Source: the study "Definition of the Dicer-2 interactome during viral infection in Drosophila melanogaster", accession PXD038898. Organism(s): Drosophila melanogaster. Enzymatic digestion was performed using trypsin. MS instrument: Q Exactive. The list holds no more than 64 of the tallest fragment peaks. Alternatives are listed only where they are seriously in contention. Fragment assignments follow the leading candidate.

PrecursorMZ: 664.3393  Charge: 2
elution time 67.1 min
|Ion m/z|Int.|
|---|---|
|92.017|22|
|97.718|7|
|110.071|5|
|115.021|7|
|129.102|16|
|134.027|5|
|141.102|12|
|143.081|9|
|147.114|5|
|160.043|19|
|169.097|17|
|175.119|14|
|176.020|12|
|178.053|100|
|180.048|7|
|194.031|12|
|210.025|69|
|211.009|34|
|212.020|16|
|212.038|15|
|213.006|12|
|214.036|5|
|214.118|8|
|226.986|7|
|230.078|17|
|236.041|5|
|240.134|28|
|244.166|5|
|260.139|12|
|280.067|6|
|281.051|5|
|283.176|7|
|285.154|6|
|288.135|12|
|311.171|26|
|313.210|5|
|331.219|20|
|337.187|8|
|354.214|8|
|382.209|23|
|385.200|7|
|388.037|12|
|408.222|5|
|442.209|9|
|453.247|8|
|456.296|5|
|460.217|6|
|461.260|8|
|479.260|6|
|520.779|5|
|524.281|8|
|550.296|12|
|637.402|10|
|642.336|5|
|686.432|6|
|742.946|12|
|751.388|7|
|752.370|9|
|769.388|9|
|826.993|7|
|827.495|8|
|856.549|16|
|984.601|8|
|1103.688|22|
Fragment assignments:
175.119  y1
260.139  a2
288.135  b2
313.210  y2-H2O
331.219  y2
385.200  y6(2+)
442.209  b4-H2O
460.217  b4
520.779  y9(2+)
751.388  y6-H2O
752.370  y6-NH3
769.388  y6
ID: TWTAVPEPDRR [90%]
PTMs: none; Calculated monoisotopic mass: 1326.6680 Da; Error: -3.0 ppm; Share of listed intensity explained: 14%; Backbone bonds with an ion: 5 of 10; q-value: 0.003; Protein match: LD24714p (Prp40, Q9VQK5); Location: 331-341; Protein's organism: Drosophila melanogaster; Order not shown by the fragments: T1-W2, T3-A4, P6-D9